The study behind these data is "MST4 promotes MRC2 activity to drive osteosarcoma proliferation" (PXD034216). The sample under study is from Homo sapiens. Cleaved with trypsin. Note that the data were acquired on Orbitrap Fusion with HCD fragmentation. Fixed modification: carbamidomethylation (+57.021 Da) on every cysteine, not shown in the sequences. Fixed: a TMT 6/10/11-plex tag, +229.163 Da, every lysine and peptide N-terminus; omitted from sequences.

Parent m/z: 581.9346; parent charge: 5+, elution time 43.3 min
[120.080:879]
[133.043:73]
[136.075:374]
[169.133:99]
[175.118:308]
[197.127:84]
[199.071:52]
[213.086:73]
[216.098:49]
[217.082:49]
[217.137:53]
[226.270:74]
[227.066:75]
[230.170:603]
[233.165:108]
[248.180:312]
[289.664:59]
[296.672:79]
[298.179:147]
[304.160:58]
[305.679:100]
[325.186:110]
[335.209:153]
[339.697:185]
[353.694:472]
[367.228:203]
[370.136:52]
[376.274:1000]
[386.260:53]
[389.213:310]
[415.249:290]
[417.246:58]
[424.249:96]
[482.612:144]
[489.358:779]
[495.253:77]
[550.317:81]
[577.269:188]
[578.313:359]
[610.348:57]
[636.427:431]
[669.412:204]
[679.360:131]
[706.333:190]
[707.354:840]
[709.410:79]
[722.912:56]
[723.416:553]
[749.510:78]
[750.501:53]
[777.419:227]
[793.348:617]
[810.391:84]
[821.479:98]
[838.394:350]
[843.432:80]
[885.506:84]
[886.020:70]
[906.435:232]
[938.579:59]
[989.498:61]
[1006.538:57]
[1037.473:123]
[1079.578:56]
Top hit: HGPGQAPDVKPVQN[Deamidated]GSQLFIK [90%]
PTMs: deamidation on N14
Mass error: -2.2 ppm
Intensity explained: 52%
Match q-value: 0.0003
Organism: Homo sapiens
Order not fixed by the main ion series: P3-G4, P7-D8, V9-K10, P11-V12, N14-Q17
Ions assigned: Imm-F (120.080), int PV-CO (169.133), int PV (197.127), int PD (213.086), int SQ (216.098), whole tag (230.170), b4 2+ (289.664), int PVQ (325.186), b5 2+ (353.694), b1 (367.228), y1 (376.274), b6 2+ (389.213), b2 (424.249), b10 3+ (482.612), y2 (489.358), b8 2+ (495.253), y3 (636.427), int PDVK (669.412), b10 2+ (723.416), y4 (749.510), b6 (777.419), b12 2+ (821.479), b13 2+ (885.506), b8 (989.498), b16-NH3 2+ (1006.538)